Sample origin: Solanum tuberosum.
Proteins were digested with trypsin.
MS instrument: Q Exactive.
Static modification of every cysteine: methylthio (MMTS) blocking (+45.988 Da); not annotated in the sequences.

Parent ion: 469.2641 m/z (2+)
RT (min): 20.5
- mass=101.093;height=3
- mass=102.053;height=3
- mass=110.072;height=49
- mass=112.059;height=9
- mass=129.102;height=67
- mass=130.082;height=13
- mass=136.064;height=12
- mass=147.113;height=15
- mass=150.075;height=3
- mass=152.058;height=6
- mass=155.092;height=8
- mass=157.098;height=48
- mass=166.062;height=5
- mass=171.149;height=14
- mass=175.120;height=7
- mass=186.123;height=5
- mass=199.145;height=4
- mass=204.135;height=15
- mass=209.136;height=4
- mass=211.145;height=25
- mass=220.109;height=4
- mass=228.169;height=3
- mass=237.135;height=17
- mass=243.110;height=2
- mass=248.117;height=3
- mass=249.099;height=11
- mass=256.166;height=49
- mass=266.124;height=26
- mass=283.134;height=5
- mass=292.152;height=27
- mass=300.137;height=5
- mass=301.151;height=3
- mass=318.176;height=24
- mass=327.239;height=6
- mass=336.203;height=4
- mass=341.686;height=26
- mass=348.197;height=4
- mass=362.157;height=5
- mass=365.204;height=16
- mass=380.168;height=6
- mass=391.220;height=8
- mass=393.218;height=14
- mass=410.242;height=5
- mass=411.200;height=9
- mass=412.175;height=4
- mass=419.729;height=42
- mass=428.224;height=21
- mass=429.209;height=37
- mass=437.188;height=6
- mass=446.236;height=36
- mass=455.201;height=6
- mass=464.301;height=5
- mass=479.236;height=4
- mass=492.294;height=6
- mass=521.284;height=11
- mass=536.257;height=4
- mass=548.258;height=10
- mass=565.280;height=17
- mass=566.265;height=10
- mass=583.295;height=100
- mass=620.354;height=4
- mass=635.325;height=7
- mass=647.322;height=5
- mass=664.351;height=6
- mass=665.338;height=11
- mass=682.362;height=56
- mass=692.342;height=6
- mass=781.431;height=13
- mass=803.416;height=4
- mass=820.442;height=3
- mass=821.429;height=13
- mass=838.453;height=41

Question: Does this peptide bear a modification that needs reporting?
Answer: None to report.

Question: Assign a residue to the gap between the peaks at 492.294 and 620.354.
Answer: The separation is 128.060, consistent with glutamine (Q) at residue mass 128.059.

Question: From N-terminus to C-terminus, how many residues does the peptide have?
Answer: 9 residues long.

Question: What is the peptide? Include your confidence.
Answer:
- VGVVHQNGK 99%

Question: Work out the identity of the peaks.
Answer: 110.072 H immonium; 129.102 a2; 147.113 y1; 157.098 b2; 171.149 int. VV-CO; 186.123 y2-H2O; 199.145 int. VV; 204.135 y2; 228.169 a3; 237.135 int. VH; 243.110 int. QN; 256.166 b3; 266.124 int. HQ; 292.152 y5²⁺; 301.151 y3-NH3; 318.176 y3; 336.203 int. VVH; 341.686 y6²⁺; 380.168 int. HQN; 391.220 y7²⁺; 419.729 y8²⁺; 428.224 y4-H2O; 429.209 y4-NH3; 437.188 int. HQNG; 446.236 y4; 464.301 a5; 479.236 int. VHQN; 492.294 b5; 566.265 y5-NH3; 583.295 y5; 620.354 b6; 665.338 y6-NH3; 682.362 y6; 781.431 y7; 821.429 y8-NH3; 838.453 y8